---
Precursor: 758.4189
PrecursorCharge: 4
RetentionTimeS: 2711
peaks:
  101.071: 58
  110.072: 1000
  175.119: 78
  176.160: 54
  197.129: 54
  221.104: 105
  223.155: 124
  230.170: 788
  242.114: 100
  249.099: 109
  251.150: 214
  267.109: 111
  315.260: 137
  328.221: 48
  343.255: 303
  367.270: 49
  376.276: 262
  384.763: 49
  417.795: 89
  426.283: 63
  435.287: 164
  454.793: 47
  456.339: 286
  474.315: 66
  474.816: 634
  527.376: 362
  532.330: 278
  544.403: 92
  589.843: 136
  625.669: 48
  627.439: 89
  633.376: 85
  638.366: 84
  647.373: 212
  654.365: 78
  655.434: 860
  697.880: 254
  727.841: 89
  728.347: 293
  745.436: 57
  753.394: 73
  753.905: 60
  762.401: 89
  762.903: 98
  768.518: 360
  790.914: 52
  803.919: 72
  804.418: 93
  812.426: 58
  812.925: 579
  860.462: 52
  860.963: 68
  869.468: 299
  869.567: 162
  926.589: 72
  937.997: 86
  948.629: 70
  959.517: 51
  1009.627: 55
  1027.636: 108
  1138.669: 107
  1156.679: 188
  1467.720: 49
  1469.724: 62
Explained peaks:
- Imm-Q, 101.071
- Imm-H, 110.072
- internal HL-28, 223.155
- tag ion, 230.170
- internal EH-18, 249.099
- internal HL, 251.150
- internal EH, 267.109
- a1, 315.260
- b1, 343.255
- y2(2+), 367.270
- y1, 376.276
- y3(2+), 417.795
- b2, 456.339
- y4(2+), 474.816
- b3, 527.376
- y5(2+), 532.330
- y6(2+), 589.843
- y12(3+), 625.669
- a4, 627.439
- b10-18(2+), 638.366
- b10(2+), 647.373
- y7(2+), 654.365
- b4, 655.434
- y8(2+), 697.880
- b12-18(2+), 745.436
- y9-18(2+), 753.394
- y9(2+), 762.401
- y9(2+) M+1, 762.903
- b5, 768.518
- y10-18(2+), 803.919
- y10-17(2+), 804.418
- y10(2+), 812.925
- y11-18(2+), 860.462
- y11-18(2+) M+1, 860.963
- y11(2+), 869.468
- b6, 869.567
- b7, 926.589
- y12(2+), 937.997
- y4, 948.629
- b8-18, 1009.627
- b8, 1027.636
- b9-18, 1138.669
- b9, 1156.679
Best candidate: [+229.1629]-ILAQITGTEHLTESEN[+0.9840]DNTK[+229.1629]K[+229.1629] (99%)
Elemental formula: C122[13C]12H223N30[15N]3O45 | Matched intensity: 84% | Bonds covered: 20 of 20 | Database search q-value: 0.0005 | Neutral mass: 3029.646 Da | Order not fixed by the main ion series: none

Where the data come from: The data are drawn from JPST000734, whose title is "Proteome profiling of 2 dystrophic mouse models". organism=Mus musculus. Sample details: strain: C57BL/6 background; material: tibialis anterior muscle; health: mixed: healthy and Duchenne muscular dystrophy models; time: 16 weeks of age; multiplexed genotypes: wild type, mdx, mdx52 (3 mice each); fraction: IEF fraction 53. Protease used: trypsin. Setup: Q Exactive, HCD.